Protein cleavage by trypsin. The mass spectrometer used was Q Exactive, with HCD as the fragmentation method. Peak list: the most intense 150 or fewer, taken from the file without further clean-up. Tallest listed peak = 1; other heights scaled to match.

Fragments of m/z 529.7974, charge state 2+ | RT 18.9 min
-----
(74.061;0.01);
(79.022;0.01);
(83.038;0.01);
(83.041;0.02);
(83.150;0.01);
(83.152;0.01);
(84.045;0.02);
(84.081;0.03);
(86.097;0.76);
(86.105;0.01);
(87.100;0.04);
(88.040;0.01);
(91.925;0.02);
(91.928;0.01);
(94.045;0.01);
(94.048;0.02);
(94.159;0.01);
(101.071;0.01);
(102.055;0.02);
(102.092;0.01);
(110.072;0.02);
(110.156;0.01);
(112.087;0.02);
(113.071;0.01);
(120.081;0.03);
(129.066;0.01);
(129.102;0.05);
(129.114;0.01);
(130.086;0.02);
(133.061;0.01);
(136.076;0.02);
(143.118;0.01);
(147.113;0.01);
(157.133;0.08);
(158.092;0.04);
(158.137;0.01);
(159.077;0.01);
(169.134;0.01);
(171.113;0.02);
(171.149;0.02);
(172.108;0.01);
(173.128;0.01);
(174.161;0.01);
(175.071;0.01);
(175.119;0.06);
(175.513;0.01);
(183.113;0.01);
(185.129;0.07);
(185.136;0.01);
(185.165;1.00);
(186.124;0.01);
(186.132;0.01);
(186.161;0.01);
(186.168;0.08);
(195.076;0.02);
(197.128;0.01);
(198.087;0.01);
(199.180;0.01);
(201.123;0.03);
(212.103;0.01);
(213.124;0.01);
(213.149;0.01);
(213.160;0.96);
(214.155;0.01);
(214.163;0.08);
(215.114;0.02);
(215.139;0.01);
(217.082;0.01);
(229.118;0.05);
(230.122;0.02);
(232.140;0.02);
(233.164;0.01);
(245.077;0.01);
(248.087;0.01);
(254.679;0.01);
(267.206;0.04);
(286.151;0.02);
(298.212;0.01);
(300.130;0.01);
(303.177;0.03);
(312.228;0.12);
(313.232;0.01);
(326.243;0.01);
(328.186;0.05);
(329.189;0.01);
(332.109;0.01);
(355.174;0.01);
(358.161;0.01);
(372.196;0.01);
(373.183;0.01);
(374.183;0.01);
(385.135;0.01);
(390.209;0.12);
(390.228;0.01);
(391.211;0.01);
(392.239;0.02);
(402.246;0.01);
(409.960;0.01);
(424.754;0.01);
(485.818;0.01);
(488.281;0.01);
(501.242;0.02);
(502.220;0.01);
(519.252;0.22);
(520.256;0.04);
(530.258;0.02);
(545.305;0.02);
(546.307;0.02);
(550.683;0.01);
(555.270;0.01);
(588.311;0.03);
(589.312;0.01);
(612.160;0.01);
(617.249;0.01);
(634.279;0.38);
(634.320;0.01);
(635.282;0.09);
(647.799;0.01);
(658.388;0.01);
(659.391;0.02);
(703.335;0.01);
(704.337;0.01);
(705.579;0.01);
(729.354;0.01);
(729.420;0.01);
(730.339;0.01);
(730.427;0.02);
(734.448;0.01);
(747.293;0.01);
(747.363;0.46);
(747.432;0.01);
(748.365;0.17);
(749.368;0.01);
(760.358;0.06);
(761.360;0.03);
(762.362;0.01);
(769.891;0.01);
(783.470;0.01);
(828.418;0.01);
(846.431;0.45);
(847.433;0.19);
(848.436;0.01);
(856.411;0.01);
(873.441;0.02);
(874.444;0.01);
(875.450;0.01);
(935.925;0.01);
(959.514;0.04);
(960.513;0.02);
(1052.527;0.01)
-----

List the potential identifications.
- VLVLDESAGR - secure, 99%

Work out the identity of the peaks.
185.165 a2 | 213.160 b2 | 86.097 imm L/I | 747.363 y7 | 846.431 y8 | 634.279 y6 | 519.252 y5 | 847.433 y8 isotope | 748.365 y7 isotope | 312.228 b3 | 390.209 y4 | 635.282 y6 isotope | 214.163 b2 isotope | 175.119 y1 | 229.118 LD internal | 328.186 VLD internal | 520.256 y5 isotope | 959.514 y9 | 158.092 y1-NH3 | 87.100 imm L/I isotope | 201.123 LD-CO internal | 303.177 y3 | 215.114 y2-NH3 | 232.140 y2 | 102.055 imm E | 960.513 y9 isotope | 501.242 y5-H2O | 84.045 imm E-H2O | 112.087 imm R-NH3 | 230.122 LD internal isotope | 286.151 y3-NH3 | 313.232 b3 isotope | 88.040 imm D | 373.183 y4-NH3 | 358.161 LDE internal | 848.436 y8 2nd isotope | 617.249 y6-NH3 | 326.243 LVL internal | 101.071 AG-CO internal | 329.189 VLD internal isotope | 749.368 y7 2nd isotope | 828.418 y8-H2O | 245.077 DE internal | 332.109 DES internal | 129.114 imm R | 217.082 ES internal | 159.077 SA internal | 129.066 AG internal | 730.339 y7-NH3 | 372.196 y4-H2O | 391.211 y4 isotope | 502.220 y5-NH3 | 729.354 y7-H2O

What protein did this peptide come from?
Transcription elongation factor GreA (greA, B5Y9H5, Coprothermobacter proteolyticus), residues 95 to 104.

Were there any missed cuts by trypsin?
Count: 0.

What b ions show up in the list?
b2 and b3.